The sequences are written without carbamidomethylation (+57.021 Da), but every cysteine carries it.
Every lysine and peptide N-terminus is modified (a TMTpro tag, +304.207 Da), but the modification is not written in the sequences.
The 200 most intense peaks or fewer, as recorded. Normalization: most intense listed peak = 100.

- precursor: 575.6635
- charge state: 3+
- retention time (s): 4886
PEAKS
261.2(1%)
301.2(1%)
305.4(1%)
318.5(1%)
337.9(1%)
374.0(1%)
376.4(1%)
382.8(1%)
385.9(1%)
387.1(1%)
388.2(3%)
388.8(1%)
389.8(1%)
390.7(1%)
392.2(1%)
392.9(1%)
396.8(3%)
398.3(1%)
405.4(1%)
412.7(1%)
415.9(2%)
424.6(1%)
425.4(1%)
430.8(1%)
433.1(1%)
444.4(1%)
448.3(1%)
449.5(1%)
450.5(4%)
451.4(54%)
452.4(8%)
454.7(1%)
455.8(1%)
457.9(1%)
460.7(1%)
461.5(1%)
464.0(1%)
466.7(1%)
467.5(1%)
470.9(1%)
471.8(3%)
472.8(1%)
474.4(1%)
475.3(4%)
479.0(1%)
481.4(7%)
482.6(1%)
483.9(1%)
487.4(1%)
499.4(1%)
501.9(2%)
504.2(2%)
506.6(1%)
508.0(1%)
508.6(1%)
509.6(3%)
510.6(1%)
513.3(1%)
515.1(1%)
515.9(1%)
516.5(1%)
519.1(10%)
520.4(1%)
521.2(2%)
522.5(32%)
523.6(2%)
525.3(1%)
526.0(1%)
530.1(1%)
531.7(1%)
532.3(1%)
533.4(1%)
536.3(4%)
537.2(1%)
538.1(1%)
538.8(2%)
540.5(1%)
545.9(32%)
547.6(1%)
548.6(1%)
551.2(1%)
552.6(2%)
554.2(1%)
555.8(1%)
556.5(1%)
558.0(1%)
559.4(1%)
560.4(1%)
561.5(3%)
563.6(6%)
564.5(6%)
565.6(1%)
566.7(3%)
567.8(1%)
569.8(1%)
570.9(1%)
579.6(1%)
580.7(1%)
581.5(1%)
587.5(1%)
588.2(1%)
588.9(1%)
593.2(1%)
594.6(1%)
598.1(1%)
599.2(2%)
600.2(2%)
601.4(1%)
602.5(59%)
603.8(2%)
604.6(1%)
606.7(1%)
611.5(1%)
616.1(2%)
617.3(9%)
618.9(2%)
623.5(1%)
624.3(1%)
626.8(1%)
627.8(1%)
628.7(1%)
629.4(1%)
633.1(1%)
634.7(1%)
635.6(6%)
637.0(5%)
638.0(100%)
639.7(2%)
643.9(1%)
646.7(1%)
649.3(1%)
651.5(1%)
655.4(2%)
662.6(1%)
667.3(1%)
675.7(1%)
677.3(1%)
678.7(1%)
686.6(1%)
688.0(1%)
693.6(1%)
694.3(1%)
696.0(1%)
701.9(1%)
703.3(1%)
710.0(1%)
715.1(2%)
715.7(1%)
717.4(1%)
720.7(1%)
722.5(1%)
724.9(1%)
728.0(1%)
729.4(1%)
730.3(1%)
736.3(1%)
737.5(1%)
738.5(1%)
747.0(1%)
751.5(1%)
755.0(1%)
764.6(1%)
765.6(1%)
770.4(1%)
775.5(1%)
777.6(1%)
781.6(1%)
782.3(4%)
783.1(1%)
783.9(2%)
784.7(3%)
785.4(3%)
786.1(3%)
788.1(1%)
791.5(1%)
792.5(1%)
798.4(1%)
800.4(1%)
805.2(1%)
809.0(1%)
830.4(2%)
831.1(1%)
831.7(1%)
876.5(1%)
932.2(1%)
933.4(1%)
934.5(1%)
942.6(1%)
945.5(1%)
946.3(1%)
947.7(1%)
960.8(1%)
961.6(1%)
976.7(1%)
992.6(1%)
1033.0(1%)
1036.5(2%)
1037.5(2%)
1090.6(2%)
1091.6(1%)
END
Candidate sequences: {"AVPEEMELAK": "99%"}
PTMs: only the fixed ones
Formula: C64[13C]14H131N13[15N]4O23S
Calculated mass: 1723.9676 Da
Protein: Dihydropyrimidine dehydrogenase [NADP(+)] (Dpyd, Q8CHR6)
Protein positions: 372-381
Species: Mus musculus
Observed mass: 1723.969 Da
Order taken from the database: A1-V2, P3-E5
Assigned peaks: 451.4 = y(1); 522.5 = y(2); 635.6 = y(3); 475.3 = b(2); 415.9 = b(5)++; 481.4 = b(6)++; 545.9 = b(7)++; 602.5 = b(8)++; 638.0 = b(9)++; 452.4 = y(1) 13C; 523.6 = y(2) 13C

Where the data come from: Taxonomy: Mus musculus. Experimental condition: material: liver; mixed channels: liver from 8 mouse strains (129S1/SvImJ, A/J, C57BL/6J, CAST/EiJ, NOD/ShiLtJ, NZO/HlLtJ, PWK/PhJ, WSB/EiJ). The proteins underwent trypsin digestion. Instrument: Orbitrap Eclipse, CID. MS2 resolution: low (0.5 m/z tolerance).